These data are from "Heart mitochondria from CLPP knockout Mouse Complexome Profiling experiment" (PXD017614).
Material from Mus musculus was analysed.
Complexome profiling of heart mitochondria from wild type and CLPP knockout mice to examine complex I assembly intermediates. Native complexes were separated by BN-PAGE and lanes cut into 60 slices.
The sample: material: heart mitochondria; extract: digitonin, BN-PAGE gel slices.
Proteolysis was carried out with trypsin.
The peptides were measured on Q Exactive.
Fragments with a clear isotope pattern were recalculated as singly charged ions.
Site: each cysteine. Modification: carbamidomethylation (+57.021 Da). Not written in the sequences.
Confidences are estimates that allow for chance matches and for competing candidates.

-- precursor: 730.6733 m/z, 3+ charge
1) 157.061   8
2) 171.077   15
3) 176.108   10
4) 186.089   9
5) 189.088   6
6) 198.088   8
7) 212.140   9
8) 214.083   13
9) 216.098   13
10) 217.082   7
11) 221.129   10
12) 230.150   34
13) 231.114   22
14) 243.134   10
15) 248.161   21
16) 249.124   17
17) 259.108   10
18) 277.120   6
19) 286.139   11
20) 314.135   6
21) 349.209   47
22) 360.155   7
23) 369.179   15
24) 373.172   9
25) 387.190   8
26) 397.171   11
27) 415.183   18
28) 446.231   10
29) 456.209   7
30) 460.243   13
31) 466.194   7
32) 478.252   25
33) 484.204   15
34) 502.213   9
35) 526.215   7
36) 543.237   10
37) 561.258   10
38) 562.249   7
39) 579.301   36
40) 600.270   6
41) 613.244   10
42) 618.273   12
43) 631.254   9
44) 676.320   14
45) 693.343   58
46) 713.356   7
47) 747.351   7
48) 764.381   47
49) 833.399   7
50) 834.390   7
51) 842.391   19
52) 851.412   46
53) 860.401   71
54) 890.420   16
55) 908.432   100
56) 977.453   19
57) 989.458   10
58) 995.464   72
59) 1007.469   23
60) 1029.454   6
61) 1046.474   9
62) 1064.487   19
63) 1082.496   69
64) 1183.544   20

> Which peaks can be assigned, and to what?
ion	m/z
y2 +TK	248.16
y3 +T	349.21
y4 +E	478.25
y5 +T	579.30
y6 +N	693.34
y7 +A	764.38
y8 +S	851.41
y9 +G	908.43
y10 +S	995.46
y11 +S	1082.50
y12 +T	1183.54
b2 +TK	230.15
b4 +SE	446.23
b5 +N(+0.98)	561.26
b6 +G	618.27
b8 +LE	860.40
b9 +F	1007.47
y4-18	460.24
y4-17^2	231.11
y6-17	676.32
y7-17	747.35
y8-18	833.40
y8-17	834.39
y9-18	890.42
y10-18	977.45
y11-18	1064.49
b2-18	212.14
b5-18	543.24
b6-18	600.27
b8-18	842.39
b9-18	989.46
internal TS-18	171.08
internal AN	186.09
internal TS	189.09
internal NT-18	198.09
internal NT	216.10
internal SE	217.08
internal FT-28	221.13
internal LE	243.13
internal FT	249.12
internal EF-18	259.11
internal EF	277.12
internal N(+0.98)GL	286.14
internal EN(+0.98)GL	415.18

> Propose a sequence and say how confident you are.
TKSEN(+0.98)GLEFTSSGSANTETTK
P(correct): 0.98

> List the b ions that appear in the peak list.
b2, b4, b5, b6, b8 and b9.

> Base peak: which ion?
What appears at m/z 908.432 is y9, namely the last 9 residues (GSANTETTK), charge 1+.

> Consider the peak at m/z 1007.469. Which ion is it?
m/z 1007.469 is b9: the first 9 residues (TKSENGLEF), charge 1+.

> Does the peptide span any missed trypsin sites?
1 found, after K2.